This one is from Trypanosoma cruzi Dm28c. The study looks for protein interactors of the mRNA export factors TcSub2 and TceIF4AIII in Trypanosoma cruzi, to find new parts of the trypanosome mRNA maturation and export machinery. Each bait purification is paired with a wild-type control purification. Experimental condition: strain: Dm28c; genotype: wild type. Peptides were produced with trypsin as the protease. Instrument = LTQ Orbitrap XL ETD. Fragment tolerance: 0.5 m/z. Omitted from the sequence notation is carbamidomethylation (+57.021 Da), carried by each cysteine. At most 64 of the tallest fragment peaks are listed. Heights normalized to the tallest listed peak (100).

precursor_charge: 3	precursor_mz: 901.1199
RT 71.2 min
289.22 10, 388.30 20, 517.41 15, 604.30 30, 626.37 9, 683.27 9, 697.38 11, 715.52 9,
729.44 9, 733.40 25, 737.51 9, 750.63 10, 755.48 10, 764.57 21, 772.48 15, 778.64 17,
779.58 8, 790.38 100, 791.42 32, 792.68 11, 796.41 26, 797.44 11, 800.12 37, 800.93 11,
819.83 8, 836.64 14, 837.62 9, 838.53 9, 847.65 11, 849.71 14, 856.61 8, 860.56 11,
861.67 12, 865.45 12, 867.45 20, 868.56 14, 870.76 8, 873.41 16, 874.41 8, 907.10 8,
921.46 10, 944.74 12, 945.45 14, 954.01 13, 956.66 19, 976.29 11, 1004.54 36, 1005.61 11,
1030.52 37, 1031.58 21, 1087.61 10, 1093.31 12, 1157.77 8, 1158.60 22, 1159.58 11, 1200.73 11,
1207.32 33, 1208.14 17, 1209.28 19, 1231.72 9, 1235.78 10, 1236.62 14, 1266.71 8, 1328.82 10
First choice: GINPDEAVAYGAAVQAAVLTGESEVGGR
Match probability: 99%
Mods: none
Theoretical neutral mass: 2700.3355 Da
Protein: Glucose-regulated protein 78 (TCDM_08367, V5BCB8)
Position in protein: 384-411
Observed mass: 2700.338 Da
Residues whose order the peaks leave open: G1-N3, P4-E6, A13-V14, Q15-A16, L19-T20, G27-R28
Assignments: 790.38 y8 | 800.12 b17++ | 1030.52 b10 | 1004.54 y10 | 1207.32 b25++ | 791.42 y8 M+1 | 604.30 y6 | 796.41 b8 | 733.40 y7 | 1158.60 b12 | 764.57 b16++ | 1031.58 b10 M+1 | 388.30 y4 | 867.45 b9 | 1209.28 y25++ | 956.66 b20++ | 873.41 y9-H2O | 772.48 y16++ or y8-H2O | 517.41 y5 | 849.71 b18++ | 836.64 y18++ | 868.56 b9 M+1 | 1093.31 b23++ | 1159.58 b12 M+1 | 797.44 b8 M+1 | 697.38 b7 | 1005.61 y10 M+1 | 289.22 y3 | 755.48 b16-H2O++ | 1087.61 b11 | 1235.78 b26++ | 1328.82 b14 | 626.37 b6 | 1157.77 b24++